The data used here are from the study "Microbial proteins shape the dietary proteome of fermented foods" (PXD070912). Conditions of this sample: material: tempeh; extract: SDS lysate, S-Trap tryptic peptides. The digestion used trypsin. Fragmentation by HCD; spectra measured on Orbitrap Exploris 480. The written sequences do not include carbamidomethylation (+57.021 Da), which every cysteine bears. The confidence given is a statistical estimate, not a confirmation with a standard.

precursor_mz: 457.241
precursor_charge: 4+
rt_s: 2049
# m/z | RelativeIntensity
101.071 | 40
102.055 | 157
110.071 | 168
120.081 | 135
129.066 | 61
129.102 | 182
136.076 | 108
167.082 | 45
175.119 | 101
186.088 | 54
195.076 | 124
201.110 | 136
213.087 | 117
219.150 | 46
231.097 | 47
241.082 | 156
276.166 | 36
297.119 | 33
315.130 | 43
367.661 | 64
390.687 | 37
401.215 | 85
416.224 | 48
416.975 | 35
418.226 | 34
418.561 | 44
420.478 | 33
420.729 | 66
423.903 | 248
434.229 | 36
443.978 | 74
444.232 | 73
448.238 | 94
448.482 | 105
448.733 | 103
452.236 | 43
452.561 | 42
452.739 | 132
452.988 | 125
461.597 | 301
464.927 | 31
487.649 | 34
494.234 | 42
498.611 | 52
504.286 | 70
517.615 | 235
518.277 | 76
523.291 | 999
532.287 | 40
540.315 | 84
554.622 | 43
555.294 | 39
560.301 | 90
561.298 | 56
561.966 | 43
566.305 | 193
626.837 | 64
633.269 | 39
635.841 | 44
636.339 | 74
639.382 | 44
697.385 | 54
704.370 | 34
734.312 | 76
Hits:
- EEGQIPRPRPQHPER | very strong, 98%
Modified residues: none
Molecular formula: C77H124N28O24
Theoretical neutral mass: 1824.9343 Da
Bonds covered: 8 of 14
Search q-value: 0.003
Observed mass: 1824.935 Da
Cleavage: one end was not made by the enzyme
Order not fixed by the main ion series: P6-R9, P10-H12, P13-E14
Identified fragments: 101.071 is immonium Q, 102.055 is a1, 110.071 is immonium H, 175.119 is y1, 186.088 is GQ internal, 201.110 is y3++, 231.097 is a2, 241.082 is b2-H2O, 297.119 is EGQ-H2O internal, 315.130 is EGQ internal, 401.215 is y3, 423.903 is y10+++, 452.739 is p-H2O++++, 452.988 is p-NH3++++, 461.597 is y11+++, 504.286 is y12+++, 523.291 is y13+++, 532.287 is b9++, 566.305 is y14+++, 626.837 is y10-NH3++, 635.841 is b11-H2O++, 704.370 is b12-H2O++